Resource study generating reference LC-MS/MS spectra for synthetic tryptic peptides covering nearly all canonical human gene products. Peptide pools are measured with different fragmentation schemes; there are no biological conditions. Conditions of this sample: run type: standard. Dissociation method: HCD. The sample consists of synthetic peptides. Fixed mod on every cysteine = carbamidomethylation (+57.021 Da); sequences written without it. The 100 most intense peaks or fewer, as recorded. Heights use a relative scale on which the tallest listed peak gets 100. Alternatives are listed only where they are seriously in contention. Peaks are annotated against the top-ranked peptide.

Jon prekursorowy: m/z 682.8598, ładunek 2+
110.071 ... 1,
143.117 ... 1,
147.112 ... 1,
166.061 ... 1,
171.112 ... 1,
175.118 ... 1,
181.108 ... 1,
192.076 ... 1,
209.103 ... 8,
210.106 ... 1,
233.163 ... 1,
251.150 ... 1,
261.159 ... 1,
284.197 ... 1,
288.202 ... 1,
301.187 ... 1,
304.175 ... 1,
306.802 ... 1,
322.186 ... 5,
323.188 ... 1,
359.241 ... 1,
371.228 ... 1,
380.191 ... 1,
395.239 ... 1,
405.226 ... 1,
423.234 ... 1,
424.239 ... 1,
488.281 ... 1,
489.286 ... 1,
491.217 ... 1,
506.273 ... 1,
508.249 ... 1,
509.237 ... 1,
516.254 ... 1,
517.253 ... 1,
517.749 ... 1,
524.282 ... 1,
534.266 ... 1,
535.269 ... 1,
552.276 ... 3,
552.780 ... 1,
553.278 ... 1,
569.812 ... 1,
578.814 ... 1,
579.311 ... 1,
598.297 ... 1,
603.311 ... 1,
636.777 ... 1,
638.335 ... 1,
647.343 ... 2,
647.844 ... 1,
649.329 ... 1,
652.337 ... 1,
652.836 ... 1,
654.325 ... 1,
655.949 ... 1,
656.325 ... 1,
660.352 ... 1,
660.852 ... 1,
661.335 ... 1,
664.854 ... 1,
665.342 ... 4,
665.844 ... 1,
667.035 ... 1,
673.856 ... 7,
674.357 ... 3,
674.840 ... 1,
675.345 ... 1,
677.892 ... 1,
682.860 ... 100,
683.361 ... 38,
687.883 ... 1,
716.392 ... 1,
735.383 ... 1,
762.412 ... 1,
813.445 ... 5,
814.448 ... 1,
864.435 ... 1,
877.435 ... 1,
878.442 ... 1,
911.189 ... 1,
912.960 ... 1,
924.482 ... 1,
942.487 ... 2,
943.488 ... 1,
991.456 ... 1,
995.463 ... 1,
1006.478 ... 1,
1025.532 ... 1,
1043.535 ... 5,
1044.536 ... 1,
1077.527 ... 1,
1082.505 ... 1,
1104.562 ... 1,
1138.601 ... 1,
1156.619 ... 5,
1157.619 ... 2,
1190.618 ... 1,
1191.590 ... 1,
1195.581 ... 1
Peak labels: 110.071 -> imm. H, 175.118 -> y1, 181.108 -> a2, 209.103 -> b2, 210.106 -> b2 13C, 251.150 -> internal HL, 288.202 -> y2, 304.175 -> b3-H2O, 322.186 -> b3, 323.188 -> b3 13C, 359.241 -> y3, 395.239 -> a4, 405.226 -> b4-H2O, 423.234 -> b4, 424.239 -> b4 13C, 488.281 -> y4, 489.286 -> y4 13C, 524.282 -> a5, 534.266 -> b5-H2O, 535.269 -> b5-H2O 13C, 552.276 -> b5, 553.278 -> b5 13C, 569.812 -> y10-H2O++, 578.814 -> y10++, 579.311 -> y10++ 13C, 603.311 -> y5, 638.335 -> y11-H2O++, 647.343 -> y11++, 647.844 -> y11++ 13C, 649.329 -> b6, 673.856 -> precursor-H2O++, 674.357 -> precursor-H2O++ 13C, 682.860 -> precursor++, 683.361 -> precursor++ 13C, 716.392 -> y6, 762.412 -> b7, 813.445 -> y7, 814.448 -> y7 13C, 877.435 -> b8, 878.442 -> b8 13C, 924.482 -> y8-H2O, 942.487 -> y8, 943.488 -> y8 13C, 1006.478 -> b9, 1025.532 -> y9-H2O, 1043.535 -> y9, 1044.536 -> y9 13C, 1077.527 -> b10, 1138.601 -> y10-H2O, 1156.619 -> y10, 1157.619 -> y10 13C
Candidate peptides:
1. AHLTEPLDEALR (0.99)
Modified residues: none | Elemental formula: C59H97N17O20 | Monoisotopic mass: 1363.7096 Da | Mass error: -3.3 ppm